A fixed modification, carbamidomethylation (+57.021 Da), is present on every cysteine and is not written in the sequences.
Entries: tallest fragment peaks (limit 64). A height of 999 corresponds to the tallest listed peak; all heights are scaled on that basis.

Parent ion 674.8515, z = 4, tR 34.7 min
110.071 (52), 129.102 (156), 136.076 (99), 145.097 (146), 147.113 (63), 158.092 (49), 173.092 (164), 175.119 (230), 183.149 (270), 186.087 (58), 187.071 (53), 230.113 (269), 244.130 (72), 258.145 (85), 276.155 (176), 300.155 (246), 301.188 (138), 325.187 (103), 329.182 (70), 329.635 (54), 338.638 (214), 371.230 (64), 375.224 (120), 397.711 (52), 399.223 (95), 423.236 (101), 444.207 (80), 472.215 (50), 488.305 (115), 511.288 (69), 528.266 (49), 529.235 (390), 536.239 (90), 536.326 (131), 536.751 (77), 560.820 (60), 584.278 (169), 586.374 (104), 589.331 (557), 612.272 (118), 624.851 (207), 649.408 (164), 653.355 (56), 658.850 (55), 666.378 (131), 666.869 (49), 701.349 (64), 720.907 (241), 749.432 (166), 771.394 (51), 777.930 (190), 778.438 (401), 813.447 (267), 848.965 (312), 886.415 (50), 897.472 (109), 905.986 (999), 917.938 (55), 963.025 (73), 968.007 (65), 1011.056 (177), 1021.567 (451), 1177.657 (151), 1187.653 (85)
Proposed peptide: RGEEGM(+15.99)PLNAANPRPNNIYGQIIR
Reliability: secure
Not ruled out: none
PTMs: oxidation on M6 | Calculated mass: 2695.3613 Da | Mass error: +5.8 ppm | Share of listed intensity explained: 43% | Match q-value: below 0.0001
Identified fragments:
110.071 52 unassigned
129.102 156 unassigned
136.076 99 immonium Y
145.097 146 unassigned
147.113 63 unassigned
158.092 49 y1-17
173.092 164 unassigned
175.119 230 y1
183.149 270 unassigned
186.087 58 int(NA)
187.071 53 int(GE)
230.113 269 unassigned
244.130 72 unassigned
258.145 85 unassigned
276.155 176 unassigned
300.155 246 unassigned
301.188 138 unassigned
325.187 103 int(PLN)
329.182 70 unassigned
329.635 54 b6-18^2+
338.638 214 b6^2+
371.230 64 unassigned
375.224 120 unassigned
397.711 52 unassigned
399.223 95 unassigned
423.236 101 unassigned
444.207 80 unassigned
472.215 50 b4
488.305 115 unassigned
511.288 69 unassigned
528.266 49 unassigned
529.235 390 b5
536.239 90 unassigned
536.326 131 unassigned
536.751 77 unassigned
560.820 60 unassigned
584.278 169 unassigned
586.374 104 y5
589.331 557 unassigned
612.272 118 b6-64
624.851 207 unassigned
649.408 164 unassigned
653.355 56 unassigned
658.850 55 precursor-64^4+
666.378 131 unassigned
666.869 49 unassigned
701.349 64 unassigned
720.907 241 y12^2+
749.432 166 y6
771.394 51 unassigned
777.930 190 y13^2+
778.438 401 unassigned
813.447 267 y14^2+
848.965 312 y15^2+
886.415 50 b8
897.472 109 y16-17^2+
905.986 999 y16^2+
917.938 55 b17^2+
963.025 73 unassigned
968.007 65 unassigned
1011.056 177 y18^2+
1021.567 451 unassigned
1177.657 151 unassigned
1187.653 85 y10

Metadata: The digest was prepared with trypsin. The peptide ions were fragmented by HCD; the mass spectrometer was Q Exactive.